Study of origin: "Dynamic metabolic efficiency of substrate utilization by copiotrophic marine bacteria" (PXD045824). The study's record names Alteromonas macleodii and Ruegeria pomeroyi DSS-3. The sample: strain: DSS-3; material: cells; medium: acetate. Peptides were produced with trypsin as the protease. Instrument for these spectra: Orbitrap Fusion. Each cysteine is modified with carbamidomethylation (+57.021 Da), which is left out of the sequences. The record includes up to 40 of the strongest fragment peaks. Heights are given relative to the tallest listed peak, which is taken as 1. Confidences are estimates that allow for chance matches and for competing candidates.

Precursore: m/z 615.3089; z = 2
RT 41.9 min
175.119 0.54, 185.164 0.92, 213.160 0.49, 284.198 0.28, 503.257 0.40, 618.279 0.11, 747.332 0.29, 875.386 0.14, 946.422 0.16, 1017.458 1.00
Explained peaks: y1 +R (175.119) | y4 +NVD (503.257) | y5 +D (618.279) | y6 +E (747.332) | y7 +Q (875.386) | y8 +A (946.422) | y9 +A (1017.458) | b2 +IV (213.160) | b3 +A (284.198) | a2 (185.164)
Sequence: IVAAQEDNVDR
Estimated probability: 99%
Mods: none
Bond coverage: 7 of 10